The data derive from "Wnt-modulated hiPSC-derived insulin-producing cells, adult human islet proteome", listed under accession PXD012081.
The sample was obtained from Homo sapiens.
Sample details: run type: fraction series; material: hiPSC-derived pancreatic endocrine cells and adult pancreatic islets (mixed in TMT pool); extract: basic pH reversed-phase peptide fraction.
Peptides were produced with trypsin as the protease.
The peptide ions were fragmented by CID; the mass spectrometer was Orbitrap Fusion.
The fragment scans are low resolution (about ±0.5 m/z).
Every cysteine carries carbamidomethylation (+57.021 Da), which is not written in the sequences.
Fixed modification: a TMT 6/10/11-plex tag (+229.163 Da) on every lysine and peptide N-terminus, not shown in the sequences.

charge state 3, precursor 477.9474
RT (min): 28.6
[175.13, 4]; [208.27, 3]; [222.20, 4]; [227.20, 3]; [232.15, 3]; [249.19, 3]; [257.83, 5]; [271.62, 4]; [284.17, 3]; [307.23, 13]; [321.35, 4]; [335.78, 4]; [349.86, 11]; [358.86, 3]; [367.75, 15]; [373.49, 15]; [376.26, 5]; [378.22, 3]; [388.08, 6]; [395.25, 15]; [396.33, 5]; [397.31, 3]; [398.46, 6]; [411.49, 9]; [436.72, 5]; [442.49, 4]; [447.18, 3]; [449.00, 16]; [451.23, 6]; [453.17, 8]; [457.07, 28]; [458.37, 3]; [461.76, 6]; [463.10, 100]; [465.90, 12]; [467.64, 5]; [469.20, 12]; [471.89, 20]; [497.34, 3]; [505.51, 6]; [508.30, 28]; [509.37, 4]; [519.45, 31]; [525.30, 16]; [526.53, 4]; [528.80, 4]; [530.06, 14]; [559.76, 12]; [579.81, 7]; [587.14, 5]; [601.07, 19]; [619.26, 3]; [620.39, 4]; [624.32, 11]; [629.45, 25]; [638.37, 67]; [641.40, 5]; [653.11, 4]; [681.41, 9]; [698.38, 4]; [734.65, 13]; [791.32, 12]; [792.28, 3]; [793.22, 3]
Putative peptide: RGVVGPELYGR - 0.99
Formula: C61[13C]4H107N18[15N]O17; Calculated monoisotopic mass: 1430.8197 Da; Precursor mass error: +0.5 ppm; Matched intensity: 44%; Bonds covered: 6 of 10; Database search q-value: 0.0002
Ions assigned: b7++ = 463.10, b8++ = 519.45, y4+ = 508.30, b10++ = 629.45, b9++ = 601.07, b3-NH3+ = 525.30, y6++ = 367.75, y3+ = 395.25, y6+ = 734.65, y7+ = 791.32, b5++ = 349.86, b4+ = 641.40, b5+ = 698.38, y1+ = 175.13, y4+ M+1 = 509.37, y7+ M+1 = 792.28, y2+ = 232.15